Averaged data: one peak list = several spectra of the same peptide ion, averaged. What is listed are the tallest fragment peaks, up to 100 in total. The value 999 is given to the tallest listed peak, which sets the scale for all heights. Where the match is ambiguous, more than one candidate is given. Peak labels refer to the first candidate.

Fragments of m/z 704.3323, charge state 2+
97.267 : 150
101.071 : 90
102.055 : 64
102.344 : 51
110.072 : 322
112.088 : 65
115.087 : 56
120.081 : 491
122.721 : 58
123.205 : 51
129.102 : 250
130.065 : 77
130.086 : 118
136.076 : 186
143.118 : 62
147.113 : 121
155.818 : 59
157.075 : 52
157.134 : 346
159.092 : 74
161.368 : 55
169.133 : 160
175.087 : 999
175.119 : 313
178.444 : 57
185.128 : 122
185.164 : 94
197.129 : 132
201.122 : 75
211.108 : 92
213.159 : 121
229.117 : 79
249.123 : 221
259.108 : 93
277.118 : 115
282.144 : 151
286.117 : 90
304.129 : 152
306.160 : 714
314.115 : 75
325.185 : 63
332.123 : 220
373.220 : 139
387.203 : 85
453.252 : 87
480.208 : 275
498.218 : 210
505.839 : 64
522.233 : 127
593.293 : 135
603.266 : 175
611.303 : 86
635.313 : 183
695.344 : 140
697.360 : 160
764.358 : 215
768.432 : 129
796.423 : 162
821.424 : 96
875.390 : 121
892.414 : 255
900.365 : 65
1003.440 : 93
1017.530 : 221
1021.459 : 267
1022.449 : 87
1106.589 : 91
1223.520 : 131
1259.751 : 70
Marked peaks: y_1 (175.119), y_2 (306.160), y_4 (522.233), y_5 (635.313), y_6 (764.358), y_7 (892.414), y_8 (1021.459), y_9 (1223.520), b_2 (185.128), b_3 (387.203), y_7-NH3 (875.390), y_8-H2O (1003.440), y_9-H2O 2+ (603.266), a_2 (157.134), imm. Q (101.071), imm. E (102.055), imm. R-NH3 (112.088), imm. W (159.092), y_8 iso1 (1022.449)
ID: AIW(ox)EQELTDMR
Match confidence: 0.99
Matched intensity: 33%
Backbone bonds with an ion: 8 of 10
Order not shown by the fragments: A1-I2, T8-D9

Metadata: The origin of the sample is Escherichia coli. Fragmentation used: HCD.